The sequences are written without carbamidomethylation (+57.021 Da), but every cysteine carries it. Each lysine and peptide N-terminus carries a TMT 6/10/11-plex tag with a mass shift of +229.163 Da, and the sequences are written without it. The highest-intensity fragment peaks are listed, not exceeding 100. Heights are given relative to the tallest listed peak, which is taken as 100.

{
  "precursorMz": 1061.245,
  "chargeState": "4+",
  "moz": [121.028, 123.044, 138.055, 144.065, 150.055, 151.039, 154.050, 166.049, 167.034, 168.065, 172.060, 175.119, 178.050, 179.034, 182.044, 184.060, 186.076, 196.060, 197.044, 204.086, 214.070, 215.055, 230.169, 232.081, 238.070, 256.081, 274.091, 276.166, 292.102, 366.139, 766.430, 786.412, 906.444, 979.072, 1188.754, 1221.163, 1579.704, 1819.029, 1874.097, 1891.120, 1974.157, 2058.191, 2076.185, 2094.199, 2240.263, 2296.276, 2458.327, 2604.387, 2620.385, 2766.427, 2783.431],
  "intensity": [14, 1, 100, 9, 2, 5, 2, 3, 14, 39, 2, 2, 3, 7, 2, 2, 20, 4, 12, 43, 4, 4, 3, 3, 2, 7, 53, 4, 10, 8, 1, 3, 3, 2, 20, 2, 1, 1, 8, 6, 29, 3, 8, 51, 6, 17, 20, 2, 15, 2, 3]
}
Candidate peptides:
* KKEDALN(HexNAc4Hex5Fuc1NeuAc2)ETR (90%)
Modifications: an N-glycan of composition HexNAc4Hex5Fuc1NeuAc2 on N7 | Chemical formula: C163[13C]12H292N25[15N]3O90 | Intensity explained: 64% | Bond coverage: 3 of 9 | Species: Homo sapiens
Marked peaks:
138.055,ox HexNAc fragment
144.065,ox HexNAc fragment
168.065,ox HexNAc-2H2O
175.119,y1
186.076,ox HexNAc-H2O
204.086,ox HexNAc
230.169,cleaved tag
274.091,ox NeuAc-H2O
276.166,y2
292.102,ox NeuAc
366.139,ox HexHexNAc
766.430,Y2 3+
1188.754,b4
1891.120,Y0
2094.199,Y1
2240.263,Y1+Fuc
2783.431,Y5

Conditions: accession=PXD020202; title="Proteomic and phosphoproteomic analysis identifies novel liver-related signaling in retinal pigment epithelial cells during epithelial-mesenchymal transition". The sample material stems from Homo sapiens. Enzyme: trypsin. Instrument: Q Exactive. Note that fragments of known charge are reported as if singly charged.